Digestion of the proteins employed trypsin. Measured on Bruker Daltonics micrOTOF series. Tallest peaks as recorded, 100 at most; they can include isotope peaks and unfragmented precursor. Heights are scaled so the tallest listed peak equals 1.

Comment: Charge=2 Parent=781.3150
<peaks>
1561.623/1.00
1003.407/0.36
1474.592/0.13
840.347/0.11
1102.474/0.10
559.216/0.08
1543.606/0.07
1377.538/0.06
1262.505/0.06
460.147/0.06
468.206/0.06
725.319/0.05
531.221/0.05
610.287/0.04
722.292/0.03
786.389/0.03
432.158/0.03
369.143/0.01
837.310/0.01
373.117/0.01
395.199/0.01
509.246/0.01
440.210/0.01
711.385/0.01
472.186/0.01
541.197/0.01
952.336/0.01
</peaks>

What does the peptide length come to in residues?
It contains 13 residues.

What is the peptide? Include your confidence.
SPDC(+57.02)VYDDTNYGR, very strong, 99%

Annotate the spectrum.
y3 +YGR 395.199 | y4 +N 509.246 | y5 +T 610.287 | y6 +D 725.319 | y7 +D 840.347 | y8 +Y 1003.407 | y9 +V 1102.474 | y10 +C(+57.02) 1262.505 | y11 +D 1377.538 | y12 +P 1474.592 | b4 460.147 | b5 +V 559.216 | b6 +Y 722.292 | b7 +D 837.310 | b8 +D 952.336 | b5-H2O 541.197 | a5 531.221 | prec 1561.623 | int. PDC(+57.02) 373.117 | int. PDC(+57.02)V 472.186

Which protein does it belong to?
Elicitin-like protein (P43SY_008739, A0AAD5Q5R9, Pythium insidiosum), residues 87 to 99.

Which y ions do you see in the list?
y3, y4, y5, y6, y7, y8, y9, y10, y11 and y12.